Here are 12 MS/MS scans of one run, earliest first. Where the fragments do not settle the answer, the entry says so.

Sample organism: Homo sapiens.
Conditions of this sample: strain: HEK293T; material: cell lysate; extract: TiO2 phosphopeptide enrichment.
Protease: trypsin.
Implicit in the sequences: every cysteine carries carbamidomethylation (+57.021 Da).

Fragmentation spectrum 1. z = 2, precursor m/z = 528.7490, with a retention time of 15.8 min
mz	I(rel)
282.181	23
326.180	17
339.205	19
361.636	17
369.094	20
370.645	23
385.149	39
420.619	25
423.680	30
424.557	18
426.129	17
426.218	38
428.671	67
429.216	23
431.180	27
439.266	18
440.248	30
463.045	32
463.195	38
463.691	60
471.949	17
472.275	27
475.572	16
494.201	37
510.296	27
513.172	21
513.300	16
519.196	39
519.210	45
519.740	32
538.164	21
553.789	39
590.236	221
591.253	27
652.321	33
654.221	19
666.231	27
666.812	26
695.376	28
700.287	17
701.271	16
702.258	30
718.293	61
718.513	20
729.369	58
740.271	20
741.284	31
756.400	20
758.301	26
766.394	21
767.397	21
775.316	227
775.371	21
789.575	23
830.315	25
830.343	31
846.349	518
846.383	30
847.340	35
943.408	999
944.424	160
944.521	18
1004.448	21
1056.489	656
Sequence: LPAGQATY(ph)R
Confidence: 99%
Protein: Cysteine-rich protein 2-binding protein (KAT14, Q9H8E8); Organism: Homo sapiens; Observed mass: 1055.483 Da
Ion assignments:
- 519.196: y(3)+
- 590.236: y(4)+
- 718.293: y(5)+
- 775.316: y(6)+
- 846.349: y(7)+
- 423.680: y(7)++
- 943.408: y(8)+
- 282.181: b(3)+
- 339.205: b(4)+
- 700.287: y(5)-H2O+
- 701.271: y(5)-NH3+
- 463.195: y(8)-H2O++
- 463.691: y(8)-NH3++
- 519.740: precursor-H2O++
- 1056.489: precursor+

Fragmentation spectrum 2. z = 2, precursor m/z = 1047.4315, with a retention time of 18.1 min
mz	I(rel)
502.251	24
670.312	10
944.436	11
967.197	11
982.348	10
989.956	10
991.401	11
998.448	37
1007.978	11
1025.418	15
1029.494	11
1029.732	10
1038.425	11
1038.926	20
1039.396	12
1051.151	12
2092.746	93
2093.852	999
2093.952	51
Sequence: RGHTASES(ph)DEQQWPEEK
Confidence: 25%
Alternatives: RGHTAS(ph)ESDEQQWPEEK (20%); RGHT(ph)ASESDEQQWPEEK (10%)
Positional isomers that this scan does not fully resolve.
Observed mass: 2092.848 Da
Ion assignments for the leading candidate:
- 502.251: y(4)+
- 944.436: y(7)+
- 670.312: y(5)-H2O+
- 998.448: precursor-H3PO4++
- 1038.425: precursor-H2O++
- 1038.926: precursor-NH3++
- 2093.852: precursor+

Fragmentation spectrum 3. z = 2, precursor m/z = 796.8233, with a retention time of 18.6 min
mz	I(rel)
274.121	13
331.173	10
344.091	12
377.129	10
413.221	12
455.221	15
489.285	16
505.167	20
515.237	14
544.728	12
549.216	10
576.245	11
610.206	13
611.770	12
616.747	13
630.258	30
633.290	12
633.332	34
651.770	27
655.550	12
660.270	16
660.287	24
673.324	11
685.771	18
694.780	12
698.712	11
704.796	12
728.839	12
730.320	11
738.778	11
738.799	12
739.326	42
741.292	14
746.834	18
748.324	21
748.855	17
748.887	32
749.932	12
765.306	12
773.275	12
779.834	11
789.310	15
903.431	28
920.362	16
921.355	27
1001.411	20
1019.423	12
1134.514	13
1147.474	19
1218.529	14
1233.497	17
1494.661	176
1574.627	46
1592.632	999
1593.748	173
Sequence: WSSSGSGSGS(ph)GSGSLGR
Confidence: 40%
Alternatives: WSSSGSGS(ph)GSGSGSLGR (40%)
Positional isomers that this scan does not fully resolve.
Protein: Palmitoyltransferase ZDHHC18 (ZDHHC18, Q9NUE0); Organism: Homo sapiens; Observed mass: 1591.632 Da
Ion assignments for the leading candidate:
- 489.285: y(5)+
- 633.332: y(7)+
- 1001.411: y(11)+
- 544.728: y(12)++
- 616.747: y(14)++
- 660.270: y(15)++
- 274.121: b(2)+
- 903.431: y(11)-H3PO4+
- 1134.514: y(14)-H3PO4+
- 694.780: y(16)-H2O++

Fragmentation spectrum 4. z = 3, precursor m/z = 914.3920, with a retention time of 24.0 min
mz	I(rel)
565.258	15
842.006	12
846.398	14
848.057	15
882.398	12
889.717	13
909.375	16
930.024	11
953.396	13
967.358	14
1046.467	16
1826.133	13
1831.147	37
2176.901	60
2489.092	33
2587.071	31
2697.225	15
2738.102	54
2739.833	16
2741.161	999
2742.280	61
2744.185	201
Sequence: GPPPTDPYGRPPPY(ph)DRGDY(ph)GPPGR
Confidence: 50%
Observed mass: 2740.154 Da
Ion assignments:
- 2176.901: y(18)+
- 2587.071: y(22)+
- 565.258: b(6)+
- 882.398: b(9)+
- 2741.161: precursor+

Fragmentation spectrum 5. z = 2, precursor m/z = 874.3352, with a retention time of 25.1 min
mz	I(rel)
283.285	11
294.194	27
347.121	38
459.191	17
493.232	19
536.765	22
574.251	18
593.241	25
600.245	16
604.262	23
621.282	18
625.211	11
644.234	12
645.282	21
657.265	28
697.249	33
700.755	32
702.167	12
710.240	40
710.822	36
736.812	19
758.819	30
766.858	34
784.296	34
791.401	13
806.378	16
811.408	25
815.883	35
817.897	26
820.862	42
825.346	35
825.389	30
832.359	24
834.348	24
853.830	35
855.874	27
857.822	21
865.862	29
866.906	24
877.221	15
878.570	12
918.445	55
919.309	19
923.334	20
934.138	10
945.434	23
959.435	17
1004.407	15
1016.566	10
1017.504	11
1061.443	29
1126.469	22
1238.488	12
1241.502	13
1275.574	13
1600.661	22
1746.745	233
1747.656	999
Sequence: YWCDAEYDAY(ph)RR
Confidence: 80%
Alternatives: YWCDAEY(ph)DAYRR (10%)
Positional isomers that this scan does not fully resolve.
Protein: Protein transport protein Sec16A (SEC16A, O15027); Organism: Homo sapiens; Observed mass: 1746.656 Da
Ion assignments for the leading candidate:
- 574.251: y(3)+
- 645.282: y(4)+
- 1238.488: y(9)+
- 625.211: b(4)+
- 784.296: y(11)-NH3++
- 825.346: precursor-H3PO4++
- 1747.656: precursor+

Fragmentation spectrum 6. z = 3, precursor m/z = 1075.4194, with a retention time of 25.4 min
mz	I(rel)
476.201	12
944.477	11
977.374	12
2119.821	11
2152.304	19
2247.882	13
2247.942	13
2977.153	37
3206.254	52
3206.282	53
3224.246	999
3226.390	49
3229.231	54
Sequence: SRDEDNDEDEERLEEEEQNEEEEVDN
Confidence: 60%
Observed mass: 3223.236 Da
Ion assignments:
- 476.201: y(4)+
- 977.374: y(8)+
- 2119.821: b(17)+
- 2247.882: b(18)+
- 2977.153: b(24)+
- 3224.246: precursor+

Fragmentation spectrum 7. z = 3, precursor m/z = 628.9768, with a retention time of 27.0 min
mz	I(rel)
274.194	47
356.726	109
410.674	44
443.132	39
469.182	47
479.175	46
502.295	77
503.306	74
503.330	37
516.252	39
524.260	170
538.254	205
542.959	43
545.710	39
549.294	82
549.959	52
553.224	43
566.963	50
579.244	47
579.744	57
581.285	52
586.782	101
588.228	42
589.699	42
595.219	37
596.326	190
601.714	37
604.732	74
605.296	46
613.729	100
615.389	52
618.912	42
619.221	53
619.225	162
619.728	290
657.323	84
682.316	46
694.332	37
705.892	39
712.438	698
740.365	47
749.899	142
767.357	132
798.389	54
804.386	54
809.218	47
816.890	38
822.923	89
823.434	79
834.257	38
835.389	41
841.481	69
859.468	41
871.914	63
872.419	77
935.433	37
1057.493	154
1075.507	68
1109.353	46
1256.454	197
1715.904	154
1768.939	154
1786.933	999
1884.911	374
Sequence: AAFSKDES(ph)KEPIVEVR
Confidence: 95%
Alternatives: AAFS(ph)KDESKEPIVEVR (5%)
Positional isomers that this scan does not fully resolve.
Protein: Neural cell adhesion molecule 1 (NCAM1, P13591); Organism: Homo sapiens; Observed mass: 1883.909 Da
Ion assignments for the leading candidate:
- 502.295: y(4)+
- 615.389: y(5)+
- 712.438: y(6)+
- 356.726: y(6)++
- 841.481: y(7)+
- 798.389: y(13)++
- 871.914: y(14)++
- 605.296: y(15)+++
- 682.316: y(11)-NH3++
- 705.892: y(12)-H3PO4++
- 822.923: y(14)-H3PO4++
- 1715.904: y(15)-H3PO4+
- 1075.507: b(10)-H3PO4+
- 538.254: b(10)-H3PO4++
- 586.782: b(11)-H3PO4++
- 596.326: precursor-H3PO4+++
- 1884.911: precursor+
- 872.419: y(14)++ isotope

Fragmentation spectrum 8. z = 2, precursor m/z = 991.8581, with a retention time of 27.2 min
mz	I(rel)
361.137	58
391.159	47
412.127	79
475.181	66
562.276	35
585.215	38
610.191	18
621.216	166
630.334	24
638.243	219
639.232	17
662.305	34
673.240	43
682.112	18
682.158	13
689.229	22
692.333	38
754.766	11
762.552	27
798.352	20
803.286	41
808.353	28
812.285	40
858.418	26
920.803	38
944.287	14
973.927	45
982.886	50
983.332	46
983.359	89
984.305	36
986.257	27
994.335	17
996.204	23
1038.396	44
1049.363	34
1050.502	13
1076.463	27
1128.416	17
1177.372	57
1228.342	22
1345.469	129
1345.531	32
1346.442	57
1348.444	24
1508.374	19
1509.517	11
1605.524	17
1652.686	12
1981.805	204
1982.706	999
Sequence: SSDANYPAY(ph)Y(ph)ESWNR
Confidence: 85%
Protein: Histone-lysine N-methyltransferase SETD1A (SETD1A, O15047); Organism: Homo sapiens; Observed mass: 1981.702 Da
Ion assignments:
- 562.276: y(4)+
- 1177.372: y(7)+
- 1345.469: y(9)+
- 673.240: y(9)++
- 754.766: y(10)++
- 361.137: b(4)+
- 475.181: b(5)+
- 638.243: b(6)+
- 1049.363: b(9)+
- 803.286: y(11)-NH3++
- 621.216: b(6)-NH3+
- 983.332: precursor-NH3++
- 1982.706: precursor+
- 412.127: int PAY(ph)

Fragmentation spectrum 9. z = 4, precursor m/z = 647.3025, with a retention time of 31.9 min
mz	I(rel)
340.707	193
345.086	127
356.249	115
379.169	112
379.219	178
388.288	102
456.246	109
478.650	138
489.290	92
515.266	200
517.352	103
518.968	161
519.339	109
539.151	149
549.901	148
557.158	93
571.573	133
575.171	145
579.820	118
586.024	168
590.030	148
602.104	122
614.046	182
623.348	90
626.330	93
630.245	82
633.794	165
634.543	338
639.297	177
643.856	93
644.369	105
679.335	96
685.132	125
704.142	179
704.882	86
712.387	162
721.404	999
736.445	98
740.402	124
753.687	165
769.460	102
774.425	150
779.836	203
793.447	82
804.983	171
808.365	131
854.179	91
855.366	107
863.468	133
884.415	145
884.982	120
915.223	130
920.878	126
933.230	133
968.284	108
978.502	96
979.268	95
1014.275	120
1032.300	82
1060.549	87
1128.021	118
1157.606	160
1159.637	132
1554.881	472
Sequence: ETTY(ph)Y(ph)DVLGVKPNATQEELKK
Confidence: 99%
Protein: DnaJ homolog subfamily A member 1 (DNAJA1, P31689); Organism: Homo sapiens; Observed mass: 2585.181 Da
Ion assignments:
- 388.288: y(3)+
- 774.425: y(6)+
- 1060.549: y(9)+
- 1157.606: y(10)+
- 721.404: y(13)++
- 1554.881: y(14)+
- 518.968: y(14)+++
- 884.982: y(16)++
- 1128.021: y(18)++
- 575.171: b(4)+
- 933.230: b(6)+
- 1032.300: b(7)+
- 712.387: y(13)-H2O++
- 557.158: b(4)-H2O+
- 915.223: b(6)-H2O+
- 1014.275: b(7)-H2O+

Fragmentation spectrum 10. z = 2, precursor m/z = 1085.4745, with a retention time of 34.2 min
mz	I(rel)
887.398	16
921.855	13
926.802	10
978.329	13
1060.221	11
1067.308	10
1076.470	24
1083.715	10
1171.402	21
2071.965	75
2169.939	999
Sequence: KTS(ph)DANETEDHLESLICK
Confidence: 40%
Alternatives: KT(ph)SDANETEDHLESLICK (15%)
Positional isomers that this scan does not fully resolve.
Observed mass: 2168.934 Da
Ion assignments for the leading candidate:
- 887.398: y(15)++
- 1171.402: b(10)+
- 1076.470: precursor-H2O++
- 2169.939: precursor+

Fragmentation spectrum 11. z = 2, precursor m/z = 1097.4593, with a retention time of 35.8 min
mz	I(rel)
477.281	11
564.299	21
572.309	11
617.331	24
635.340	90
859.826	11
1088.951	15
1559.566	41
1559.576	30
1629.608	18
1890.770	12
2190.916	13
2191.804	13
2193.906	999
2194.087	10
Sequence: LSYLSAPGSEY(ph)SMYSTDSR
Confidence: 15%
Alternatives: LSYLSAPGSEYSMY(ph)STDSR (15%); LSYLSAPGSEYSMYSTDS(ph)R (5%); LSYLSAPGSEYSMYS(ph)TDSR (5%)
Positional isomers that this scan does not fully resolve.
Observed mass: 2192.904 Da
Ion assignments for the leading candidate:
- 1559.576: y(13)+
- 564.299: b(5)+
- 635.340: b(6)+
- 617.331: b(6)-H2O+
- 1088.951: precursor-NH3++
- 2193.906: precursor+

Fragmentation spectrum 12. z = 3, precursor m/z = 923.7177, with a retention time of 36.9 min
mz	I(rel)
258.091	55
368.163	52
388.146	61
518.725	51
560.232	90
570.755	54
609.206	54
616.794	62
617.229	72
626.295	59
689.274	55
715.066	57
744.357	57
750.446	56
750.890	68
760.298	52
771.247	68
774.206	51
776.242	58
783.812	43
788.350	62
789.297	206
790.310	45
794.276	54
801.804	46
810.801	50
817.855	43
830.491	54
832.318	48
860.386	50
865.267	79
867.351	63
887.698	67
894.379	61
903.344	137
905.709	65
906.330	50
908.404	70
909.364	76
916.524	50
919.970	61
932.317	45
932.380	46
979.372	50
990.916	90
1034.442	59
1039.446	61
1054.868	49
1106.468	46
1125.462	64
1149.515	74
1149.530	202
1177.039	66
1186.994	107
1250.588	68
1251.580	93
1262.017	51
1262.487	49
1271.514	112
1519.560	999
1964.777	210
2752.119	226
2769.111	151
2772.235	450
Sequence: EVYEGEVTELTPCETENPMGGY(ph)GK
Confidence: 90%
Protein: RuvB-like 1 (RUVBL1, Q9Y265); Organism: Homo sapiens; Observed mass: 2768.131 Da
Ion assignments:
- 789.297: y(7)+
- 903.344: y(8)+
- 1262.487: y(11)+
- 1519.560: y(13)+
- 760.298: y(13)++
- 810.801: y(14)++
- 867.351: y(15)++
- 1149.530: b(10)+
- 1250.588: b(11)+
- 801.804: y(14)-H2O++
- 1262.017: y(22)-H2O++
- 560.232: b(5)-H2O+
- 689.274: b(6)-H2O+
- 788.350: b(7)-H2O+